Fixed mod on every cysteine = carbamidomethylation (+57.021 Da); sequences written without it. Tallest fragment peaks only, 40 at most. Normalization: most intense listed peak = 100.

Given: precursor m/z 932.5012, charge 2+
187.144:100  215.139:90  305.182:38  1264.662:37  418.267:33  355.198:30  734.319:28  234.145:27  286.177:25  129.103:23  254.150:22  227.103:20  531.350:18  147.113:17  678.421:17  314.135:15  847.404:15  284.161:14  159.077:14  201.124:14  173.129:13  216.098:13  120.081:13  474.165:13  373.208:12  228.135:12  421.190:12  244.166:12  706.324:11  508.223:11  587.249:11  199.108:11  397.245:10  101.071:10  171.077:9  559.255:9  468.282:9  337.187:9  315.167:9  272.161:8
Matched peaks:
ion	m/z
imm F	120.081
y1-H2O	129.103
y1	147.113
internal AS	159.077
internal SL-CO	173.129
a2	187.144
internal PE-CO	199.108
internal SL	201.124
b2	215.139
internal PE	227.103
internal LN	228.135
y2	234.145
internal LAS-H2O	254.150
internal LAS	272.161
b3	286.177
y3	305.182
internal PES	314.135
internal SLN	315.167
b4-H2O	355.198
b4	373.208
y4	418.267
internal CLF	421.190
b5-H2O	468.282
internal PESC	474.165
internal SCLF	508.223
y5	531.350
internal PESCL	587.249
y6	678.421
internal PESCLF	734.319
y11	1264.662
Suggested sequence: TLASLNPESCLFIIASK, very high
Molecular formula: C83H138N20O26S
Theoretical neutral mass: 1862.9812 Da
Precursor error: +3.6 ppm
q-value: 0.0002
Precursor neutral mass: 1862.988 Da
Residues the ladder does not order: T1-L2, L5-N6, P7-L11

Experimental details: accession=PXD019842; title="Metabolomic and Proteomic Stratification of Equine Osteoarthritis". The sample is from Equus caballus. Sample details: material: synovial fluid; extract: native (no depletion). The protease used was trypsin. The spectra were recorded on Q Exactive.